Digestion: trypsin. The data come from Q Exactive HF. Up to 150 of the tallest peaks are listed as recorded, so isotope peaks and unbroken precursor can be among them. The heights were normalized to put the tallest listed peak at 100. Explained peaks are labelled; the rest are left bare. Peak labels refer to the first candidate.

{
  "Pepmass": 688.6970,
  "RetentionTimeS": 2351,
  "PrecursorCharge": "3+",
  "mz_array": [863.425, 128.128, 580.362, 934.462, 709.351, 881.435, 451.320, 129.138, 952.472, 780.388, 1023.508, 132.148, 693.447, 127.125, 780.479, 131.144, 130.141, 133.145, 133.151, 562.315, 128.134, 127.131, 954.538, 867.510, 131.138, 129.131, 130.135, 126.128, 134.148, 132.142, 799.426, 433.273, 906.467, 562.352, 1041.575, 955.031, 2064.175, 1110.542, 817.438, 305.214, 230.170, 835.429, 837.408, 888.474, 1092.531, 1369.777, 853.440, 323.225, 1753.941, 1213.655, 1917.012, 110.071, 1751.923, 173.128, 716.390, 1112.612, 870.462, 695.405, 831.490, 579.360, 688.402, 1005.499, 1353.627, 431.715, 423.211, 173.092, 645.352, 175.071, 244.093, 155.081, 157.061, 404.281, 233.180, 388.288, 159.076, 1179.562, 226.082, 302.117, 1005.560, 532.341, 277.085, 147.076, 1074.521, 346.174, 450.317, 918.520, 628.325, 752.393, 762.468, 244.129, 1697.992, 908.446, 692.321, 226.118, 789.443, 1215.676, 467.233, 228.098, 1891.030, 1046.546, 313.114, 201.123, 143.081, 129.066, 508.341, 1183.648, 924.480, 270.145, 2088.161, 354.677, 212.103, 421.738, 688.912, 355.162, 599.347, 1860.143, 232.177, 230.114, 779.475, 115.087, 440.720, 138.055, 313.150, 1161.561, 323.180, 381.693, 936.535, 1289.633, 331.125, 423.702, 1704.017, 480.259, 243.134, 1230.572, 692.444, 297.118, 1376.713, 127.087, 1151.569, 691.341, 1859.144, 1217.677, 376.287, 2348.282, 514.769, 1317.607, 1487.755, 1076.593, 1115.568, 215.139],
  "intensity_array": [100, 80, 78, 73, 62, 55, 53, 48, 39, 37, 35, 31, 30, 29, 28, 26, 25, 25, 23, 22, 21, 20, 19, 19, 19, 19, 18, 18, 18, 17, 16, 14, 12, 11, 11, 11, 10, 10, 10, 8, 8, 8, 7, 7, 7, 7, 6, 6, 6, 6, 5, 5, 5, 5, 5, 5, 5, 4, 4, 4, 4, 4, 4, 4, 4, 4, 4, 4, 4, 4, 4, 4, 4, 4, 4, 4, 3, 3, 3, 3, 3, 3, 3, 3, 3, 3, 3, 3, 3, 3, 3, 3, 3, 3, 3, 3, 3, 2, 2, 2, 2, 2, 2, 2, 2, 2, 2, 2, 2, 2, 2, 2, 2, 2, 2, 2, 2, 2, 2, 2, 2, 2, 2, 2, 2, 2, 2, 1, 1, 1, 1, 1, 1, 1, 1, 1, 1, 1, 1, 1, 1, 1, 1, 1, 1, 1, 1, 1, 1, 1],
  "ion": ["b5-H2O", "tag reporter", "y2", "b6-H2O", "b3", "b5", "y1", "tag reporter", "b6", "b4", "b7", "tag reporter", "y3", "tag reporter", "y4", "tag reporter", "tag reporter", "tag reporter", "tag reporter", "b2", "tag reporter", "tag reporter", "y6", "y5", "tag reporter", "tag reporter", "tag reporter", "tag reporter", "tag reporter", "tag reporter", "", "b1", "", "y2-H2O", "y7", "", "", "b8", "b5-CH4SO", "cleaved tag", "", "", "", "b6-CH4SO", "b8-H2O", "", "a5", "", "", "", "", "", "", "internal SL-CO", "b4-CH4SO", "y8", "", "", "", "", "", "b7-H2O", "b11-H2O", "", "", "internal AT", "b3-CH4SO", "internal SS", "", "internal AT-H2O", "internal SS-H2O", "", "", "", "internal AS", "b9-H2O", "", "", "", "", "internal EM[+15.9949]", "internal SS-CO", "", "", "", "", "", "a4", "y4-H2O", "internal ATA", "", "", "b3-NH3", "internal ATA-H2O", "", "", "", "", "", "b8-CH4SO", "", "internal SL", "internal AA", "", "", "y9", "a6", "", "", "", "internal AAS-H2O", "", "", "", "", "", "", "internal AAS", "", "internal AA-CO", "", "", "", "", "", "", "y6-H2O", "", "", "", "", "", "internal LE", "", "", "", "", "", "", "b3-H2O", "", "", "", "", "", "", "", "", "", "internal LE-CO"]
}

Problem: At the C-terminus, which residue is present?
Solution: K = lysine.

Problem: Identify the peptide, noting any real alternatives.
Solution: [+304.2071]-QEM[+15.9949]ATAASSSSLEK[+304.2071] (confidence 99%)

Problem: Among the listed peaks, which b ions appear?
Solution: b1, b2, b3, b4, b5, b6, b7 and b8.

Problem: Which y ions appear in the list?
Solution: y1, y2, y3, y4, y5, y6, y7, y8 and y9.